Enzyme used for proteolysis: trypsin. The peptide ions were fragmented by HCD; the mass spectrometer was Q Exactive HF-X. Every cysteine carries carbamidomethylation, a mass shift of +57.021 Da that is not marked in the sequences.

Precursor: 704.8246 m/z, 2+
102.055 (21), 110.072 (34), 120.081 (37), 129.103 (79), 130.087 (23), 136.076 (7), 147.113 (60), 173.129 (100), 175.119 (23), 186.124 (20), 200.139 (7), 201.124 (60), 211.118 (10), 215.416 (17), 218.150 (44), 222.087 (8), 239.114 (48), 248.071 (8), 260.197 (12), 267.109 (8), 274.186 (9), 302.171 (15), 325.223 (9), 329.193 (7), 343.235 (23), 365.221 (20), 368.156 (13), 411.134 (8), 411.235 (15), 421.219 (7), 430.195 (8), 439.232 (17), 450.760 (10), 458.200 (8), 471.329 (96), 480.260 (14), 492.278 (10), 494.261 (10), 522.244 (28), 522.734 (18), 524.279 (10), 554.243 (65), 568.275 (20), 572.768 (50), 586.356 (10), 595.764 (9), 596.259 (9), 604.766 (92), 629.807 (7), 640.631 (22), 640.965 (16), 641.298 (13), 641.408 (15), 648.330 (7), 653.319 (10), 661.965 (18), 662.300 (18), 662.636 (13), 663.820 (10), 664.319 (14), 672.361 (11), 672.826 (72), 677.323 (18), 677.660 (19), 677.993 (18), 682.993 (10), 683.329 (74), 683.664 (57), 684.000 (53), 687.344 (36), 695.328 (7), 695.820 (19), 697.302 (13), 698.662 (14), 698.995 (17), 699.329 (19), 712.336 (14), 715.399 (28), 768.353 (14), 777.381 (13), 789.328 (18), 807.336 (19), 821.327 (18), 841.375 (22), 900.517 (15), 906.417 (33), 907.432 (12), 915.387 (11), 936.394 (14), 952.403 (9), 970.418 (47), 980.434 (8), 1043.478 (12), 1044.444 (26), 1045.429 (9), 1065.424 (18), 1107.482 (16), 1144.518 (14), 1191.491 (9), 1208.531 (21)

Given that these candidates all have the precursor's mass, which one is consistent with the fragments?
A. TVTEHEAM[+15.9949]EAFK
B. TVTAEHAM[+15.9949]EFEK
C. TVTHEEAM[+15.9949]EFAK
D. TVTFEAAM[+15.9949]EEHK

TVTHEEAM[+15.9949]EFAK, option C. Per candidate, the matched b and y ions number 18 for A, 7 for B, 22 for C and 7 for D.

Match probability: 99%
Explained peaks:
102.055 → immonium E
110.072 → immonium H
120.081 → immonium F
129.103 → y1-18
130.087 → y1-17
147.113 → y1
173.129 → a2
200.139 → y2-18
201.124 → b2
218.150 → y2
302.171 → b3
365.221 → y3
368.156 → internal-THE
411.235 → a4
421.219 → b4-18
439.232 → b4
458.200 → b8^2+
494.261 → y4
522.244 → y9-64^2+
554.243 → y9^2+
568.275 → b5
572.768 → y10-64^2+
595.764 → y10-18^2+
596.259 → b10^2+
604.766 → y10^2+
641.298 → y5
672.826 → p-64^2+
695.820 → p-18^2+
712.336 → y6
768.353 → b7
777.381 → y7-64
841.375 → y7
906.417 → y8-64
915.387 → b8
952.403 → y8-18
970.418 → y8
980.434 → b9-64
1043.478 → y9-64
1044.444 → b9
1107.482 → y9
1191.491 → b10
1208.531 → y10